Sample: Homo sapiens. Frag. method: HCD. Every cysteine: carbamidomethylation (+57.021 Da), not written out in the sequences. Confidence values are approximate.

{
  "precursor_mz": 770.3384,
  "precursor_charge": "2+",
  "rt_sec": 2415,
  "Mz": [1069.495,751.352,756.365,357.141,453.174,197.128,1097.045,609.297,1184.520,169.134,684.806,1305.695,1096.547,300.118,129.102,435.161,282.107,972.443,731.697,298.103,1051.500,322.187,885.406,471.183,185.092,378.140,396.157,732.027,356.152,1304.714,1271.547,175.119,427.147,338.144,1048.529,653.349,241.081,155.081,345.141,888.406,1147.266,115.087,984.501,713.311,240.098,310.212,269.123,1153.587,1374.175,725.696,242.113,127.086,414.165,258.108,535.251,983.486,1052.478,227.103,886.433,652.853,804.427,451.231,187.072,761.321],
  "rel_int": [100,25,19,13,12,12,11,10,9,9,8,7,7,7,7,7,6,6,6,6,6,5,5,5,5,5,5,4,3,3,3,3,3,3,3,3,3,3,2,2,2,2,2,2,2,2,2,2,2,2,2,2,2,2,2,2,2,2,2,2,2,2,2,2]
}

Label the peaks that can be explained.
y1 +R (175.119), y2 +F (322.187), y3 +E (451.231), y5 +GT (609.297), y6 +F (756.365), y7 +E (885.406), y8 +S (972.443), y9 +P (1069.495), y9^2 (535.251), y10 +D (1184.520), y11 +S (1271.547), y12^2 +P (684.806), y13^2 +G (713.311), b4 (269.123), b5 +S (356.152), b6 +D (471.183), y9-NH3 (1052.478), b5-H2O (338.144), b6-H2O (453.174), precursor-H2O^2 (761.321), int(GP-CO) (127.086), int(GP) (155.081), int(PS) (185.092), int(GPS) (242.113), int(PSD-H2O) (282.107), int(PSD) (300.118), int(GPSD) (357.141)

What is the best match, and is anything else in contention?
GGGPSDPSEFGTEFR
Confidence in the match: high, 99%

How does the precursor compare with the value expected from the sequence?
The computed m/z is 770.3392; the error is therefore -1.0 ppm.

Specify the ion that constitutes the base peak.
m/z 1069.495 is assigned as y9, that is, the last 9 residues (PSEFGTEFR), charge 1+.